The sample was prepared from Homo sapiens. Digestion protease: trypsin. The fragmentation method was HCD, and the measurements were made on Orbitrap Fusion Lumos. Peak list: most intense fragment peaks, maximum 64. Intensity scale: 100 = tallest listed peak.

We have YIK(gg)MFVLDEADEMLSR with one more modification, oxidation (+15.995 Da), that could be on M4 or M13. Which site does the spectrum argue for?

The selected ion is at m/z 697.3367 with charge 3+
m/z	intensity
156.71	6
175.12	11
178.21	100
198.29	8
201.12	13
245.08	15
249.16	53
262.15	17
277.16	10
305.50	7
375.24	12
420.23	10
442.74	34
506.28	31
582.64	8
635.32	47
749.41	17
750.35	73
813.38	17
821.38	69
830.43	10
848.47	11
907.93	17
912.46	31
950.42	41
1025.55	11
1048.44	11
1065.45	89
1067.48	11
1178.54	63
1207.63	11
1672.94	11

The peptide is YIK(gg)M(ox)FVLDEADEMLSR, with the modification on M4. y6 at 750.35, y7 at 821.38 and y9 at 1065.45 can be explained by M4 but not by M13.

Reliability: very high, 99%
Fragment ions: 175.12 (y1), 201.12 (int. LS), 245.08 (int. DE), 249.16 (a2), 262.15 (y2), 277.16 (b2), 375.24 (y3), 506.28 (y4), 635.32 (y5), 750.35 (y6), 821.38 (y7), 848.47 (b6-CH4SO), 912.46 (b6), 950.42 (y8), 1025.55 (b7), 1065.45 (y9), 1178.54 (y10)